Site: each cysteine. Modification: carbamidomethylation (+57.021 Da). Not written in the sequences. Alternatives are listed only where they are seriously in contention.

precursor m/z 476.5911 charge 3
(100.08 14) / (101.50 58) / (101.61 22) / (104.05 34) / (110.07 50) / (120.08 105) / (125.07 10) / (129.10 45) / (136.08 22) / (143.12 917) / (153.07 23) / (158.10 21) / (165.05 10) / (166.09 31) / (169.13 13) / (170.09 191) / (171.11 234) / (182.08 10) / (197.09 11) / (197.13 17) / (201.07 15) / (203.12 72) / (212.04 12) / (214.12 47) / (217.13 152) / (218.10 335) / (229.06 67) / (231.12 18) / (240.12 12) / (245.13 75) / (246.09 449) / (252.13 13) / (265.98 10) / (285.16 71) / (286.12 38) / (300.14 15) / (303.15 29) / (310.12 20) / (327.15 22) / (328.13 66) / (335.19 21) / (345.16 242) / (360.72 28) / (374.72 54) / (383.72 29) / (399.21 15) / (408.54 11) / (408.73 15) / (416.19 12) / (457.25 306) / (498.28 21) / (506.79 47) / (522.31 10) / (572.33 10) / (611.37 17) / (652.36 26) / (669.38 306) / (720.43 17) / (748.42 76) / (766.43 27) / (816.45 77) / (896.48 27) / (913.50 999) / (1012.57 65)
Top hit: AVNMVPFPRLHF
Assignment confidence: 99%
Mods: none | Chemical formula: C68H102N18O14S | Mass error: -2.0 ppm | Cleavages seen: 9 of 11 | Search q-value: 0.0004 | Neutral mass: 1426.751 Da | Residues whose order the peaks leave open: A1-V2, R9-L10
Peak assignments:
104.05: imm. M
110.07: imm. H
120.08: imm. F
143.12: a2
166.09: y1
169.13: internal VP-CO
171.11: b2
197.13: internal VP
203.12: internal MV-CO
214.12: internal VN
217.13: internal PF-CO
218.10: internal NM-CO
231.12: internal MV
245.13: internal PF
246.09: internal NM
285.16: b3
303.15: y2
335.19: y5++
345.16: internal VNM
408.73: y6++
416.19: b4
457.25: y7++
498.28: internal PFPR
506.79: y8++
572.33: y4
611.37: internal PFPRL
652.36: y5-NH3
669.38: y5
748.42: internal PFPRLH
816.45: y6
896.48: y7-NH3
913.50: y7
1012.57: y8

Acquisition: Sample source (organism): Homo sapiens. Recorded for this sample: material: prefrontal cortex, sarkosyl-insoluble filament extract; clinical group: FTLD-TDP type C; extract: sarkosyl-insoluble, chymotrypsin digest; fraction: 5. Proteins were digested with chymotrypsin. Acquired on Q Exactive Plus with HCD.